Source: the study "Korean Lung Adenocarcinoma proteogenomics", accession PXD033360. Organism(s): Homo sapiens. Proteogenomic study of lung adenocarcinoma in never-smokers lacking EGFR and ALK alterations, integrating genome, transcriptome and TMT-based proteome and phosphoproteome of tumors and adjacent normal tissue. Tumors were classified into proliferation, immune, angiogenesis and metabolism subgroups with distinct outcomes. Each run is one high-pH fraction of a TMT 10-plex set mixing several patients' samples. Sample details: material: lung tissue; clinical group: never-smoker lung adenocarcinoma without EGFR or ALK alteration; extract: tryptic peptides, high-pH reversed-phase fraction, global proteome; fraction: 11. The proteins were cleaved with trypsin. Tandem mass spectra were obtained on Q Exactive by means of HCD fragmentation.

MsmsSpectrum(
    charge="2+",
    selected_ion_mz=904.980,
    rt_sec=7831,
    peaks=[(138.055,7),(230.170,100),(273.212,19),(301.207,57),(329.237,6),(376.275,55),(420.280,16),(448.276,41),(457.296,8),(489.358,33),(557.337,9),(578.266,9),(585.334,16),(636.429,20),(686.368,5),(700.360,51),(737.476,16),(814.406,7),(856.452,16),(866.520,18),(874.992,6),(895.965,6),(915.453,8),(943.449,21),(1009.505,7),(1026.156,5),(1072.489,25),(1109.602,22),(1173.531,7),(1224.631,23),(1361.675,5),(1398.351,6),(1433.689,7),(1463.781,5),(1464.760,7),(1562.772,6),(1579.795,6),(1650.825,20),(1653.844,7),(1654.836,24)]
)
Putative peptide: (+229.16)-AFHDNEETFLK(+229.16), confident
Modified residues: a TMT 6/10/11-plex tag on the N-terminus and a TMT 6/10/11-plex tag on K11; Share of listed intensity explained: 79%; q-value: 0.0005; Source protein: Albumin (ALB, P02768); Position in protein: 150-160; Taxon: Homo sapiens; Observed mass: 1807.945 Da; Peptide ends: one end was not made by the enzyme
Annotated peaks: intact tag (230.170); a1 (273.212); b1 (301.207); y1 (376.275); a2 (420.280); b2 (448.276); y2 (489.358); a3 (557.337); b8-H2O^2 (578.266); b3 (585.334); y3 (636.429); b4 (700.360); y4 (737.476); b5 (814.406); y5 (866.520); a6 (915.453); b6 (943.449); b7 (1072.489); y7 (1109.602); b8 (1173.531); y8 (1224.631); b10 (1433.689)